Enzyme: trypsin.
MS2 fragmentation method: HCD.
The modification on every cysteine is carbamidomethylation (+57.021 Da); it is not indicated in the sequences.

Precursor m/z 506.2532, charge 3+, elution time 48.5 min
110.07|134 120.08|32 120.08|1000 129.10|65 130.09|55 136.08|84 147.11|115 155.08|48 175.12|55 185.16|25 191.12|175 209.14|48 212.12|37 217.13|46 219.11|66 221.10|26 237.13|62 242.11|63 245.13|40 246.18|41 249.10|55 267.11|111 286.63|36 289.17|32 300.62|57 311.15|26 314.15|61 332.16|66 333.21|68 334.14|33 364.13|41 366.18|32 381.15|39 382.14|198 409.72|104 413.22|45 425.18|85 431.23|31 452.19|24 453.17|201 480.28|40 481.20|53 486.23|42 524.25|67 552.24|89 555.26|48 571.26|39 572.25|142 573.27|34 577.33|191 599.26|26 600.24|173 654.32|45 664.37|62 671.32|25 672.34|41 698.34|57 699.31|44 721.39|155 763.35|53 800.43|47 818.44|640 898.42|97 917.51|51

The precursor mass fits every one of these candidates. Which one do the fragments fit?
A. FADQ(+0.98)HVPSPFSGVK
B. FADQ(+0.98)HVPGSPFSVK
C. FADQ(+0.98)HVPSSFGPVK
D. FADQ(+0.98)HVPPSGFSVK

B (FADQ(+0.98)HVPGSPFSVK).

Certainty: 99%
What each peak is: imm(F) at 120.08, y_8 at 818.44, internal-ADQ(+0.98)H at 453.17, internal-DQ(+0.98)H at 382.14, y_5 at 577.33, a_2 at 191.12, b_5 at 600.24, y_7 at 721.39, a_5 at 572.25, imm(H) at 110.07, y_1 at 147.11, internal-Q(+0.98)H at 267.11, y_8++ at 409.72, y_3 at 333.21, b_2 at 219.11, internal-SPF at 332.16, y_1-H2O at 129.10, internal-PGS at 242.11, internal-HV at 237.13, y_6 at 664.37, internal-SPF-H2O at 314.15, b_5++ at 300.62, y_1-NH3 at 130.09, internal-DQ(+0.98)HV at 481.20, y_9 at 917.51, internal-HV-CO at 209.14, internal-PG at 155.08, y_8-H2O at 800.43, internal-PF-CO at 217.13, b_6 at 699.31, internal-PGSPF at 486.23, y_2 at 246.18, y_4 at 480.28, internal-PF at 245.13, internal-PGSPFS at 573.27, b_3 at 334.14, y_5++ at 289.17, internal-Q(+0.98)HV at 366.18, internal-PFSV at 431.23, a_6 at 671.32